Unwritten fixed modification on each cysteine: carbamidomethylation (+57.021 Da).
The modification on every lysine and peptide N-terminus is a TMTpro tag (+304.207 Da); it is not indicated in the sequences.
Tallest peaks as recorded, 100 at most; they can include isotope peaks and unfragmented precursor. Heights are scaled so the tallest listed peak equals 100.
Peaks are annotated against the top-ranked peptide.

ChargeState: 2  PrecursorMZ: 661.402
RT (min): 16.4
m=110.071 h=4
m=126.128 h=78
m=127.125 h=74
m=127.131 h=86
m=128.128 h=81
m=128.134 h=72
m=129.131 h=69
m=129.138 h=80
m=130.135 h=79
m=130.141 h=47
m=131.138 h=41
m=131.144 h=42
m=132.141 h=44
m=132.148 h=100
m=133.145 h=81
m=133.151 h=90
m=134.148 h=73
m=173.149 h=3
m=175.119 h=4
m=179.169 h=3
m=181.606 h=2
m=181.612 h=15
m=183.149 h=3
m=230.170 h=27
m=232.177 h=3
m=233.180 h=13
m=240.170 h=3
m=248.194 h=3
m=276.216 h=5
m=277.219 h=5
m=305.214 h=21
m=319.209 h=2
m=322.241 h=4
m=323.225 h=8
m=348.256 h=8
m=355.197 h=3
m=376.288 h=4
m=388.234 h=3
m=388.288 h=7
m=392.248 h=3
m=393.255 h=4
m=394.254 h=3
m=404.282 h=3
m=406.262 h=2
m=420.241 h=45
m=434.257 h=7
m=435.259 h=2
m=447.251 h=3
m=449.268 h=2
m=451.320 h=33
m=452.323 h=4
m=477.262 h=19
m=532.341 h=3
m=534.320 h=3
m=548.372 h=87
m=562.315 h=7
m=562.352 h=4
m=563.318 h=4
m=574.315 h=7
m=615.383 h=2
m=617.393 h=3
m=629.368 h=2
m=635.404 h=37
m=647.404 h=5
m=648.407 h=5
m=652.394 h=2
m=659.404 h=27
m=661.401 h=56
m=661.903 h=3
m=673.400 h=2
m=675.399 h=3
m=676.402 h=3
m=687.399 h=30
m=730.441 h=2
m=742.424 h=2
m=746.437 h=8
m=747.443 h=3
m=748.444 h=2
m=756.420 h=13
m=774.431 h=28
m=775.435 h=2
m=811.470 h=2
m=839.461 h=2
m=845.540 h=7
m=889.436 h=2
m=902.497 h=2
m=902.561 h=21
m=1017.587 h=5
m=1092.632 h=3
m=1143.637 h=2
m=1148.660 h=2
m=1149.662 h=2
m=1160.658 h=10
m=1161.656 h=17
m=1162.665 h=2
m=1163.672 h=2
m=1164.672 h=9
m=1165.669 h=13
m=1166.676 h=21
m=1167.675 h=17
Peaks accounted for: 451.32 [y1], 548.37 [y2], 635.40 [y3], 845.54 [y5], 902.56 [y6], 420.24 [b1], 477.26 [b2], 574.32 [b3], 687.40 [b4], 774.43 [b5], 617.39 [y3-H2O], 756.42 [b5-H2O], 392.25 [a1], 449.27 [a2], 659.40 [a4], 746.44 [a5], 652.39 [prec-H2O²⁺], 661.40 [prec²⁺], 355.20 [internal GPIS], 305.21 [tag ion], 126.13 [tag reporter], 127.13 [tag reporter], 127.13 [tag reporter], 128.13 [tag reporter], 128.13 [tag reporter], 129.13 [tag reporter], 129.14 [tag reporter], 130.14 [tag reporter], 130.14 [tag reporter], 131.14 [tag reporter], 131.14 [tag reporter], 132.14 [tag reporter], 132.15 [tag reporter], 133.15 [tag reporter], 133.15 [tag reporter], 134.15 [tag reporter], 452.32 [y1 13C], 661.90 [prec²⁺ 13C], 747.44 [a5 13C], 748.44 [a5 13C2], 775.44 [b5 13C]
Putative peptide: DGPISPK (99%)
Elemental formula: C47[13C]14H102N10[15N]4O17
Monoisotopic mass: 1320.7898 Da
Cleavages seen: 6 of 6
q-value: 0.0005
From protein: PH-interacting protein (PHIP, Q8WWQ0)
Protein positions: 907-913
Observed mass: 1320.789 Da
Order not shown by the fragments: none

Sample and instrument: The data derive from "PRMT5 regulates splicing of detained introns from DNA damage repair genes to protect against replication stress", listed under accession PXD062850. Taxonomy: Homo sapiens. The study asks why Merkel cell carcinoma cells are sensitive to PRMT5 inhibition. Cells were treated with a PRMT5 inhibitor for 4, 8 or 12 days and profiled by multiplexed TMT proteomics, alongside CRISPR screening and transcriptome analysis of detained intron splicing. Sample conditions: material: Merkel cell carcinoma cells. The proteins had been digested by trypsin. Setup: Orbitrap Eclipse, HCD.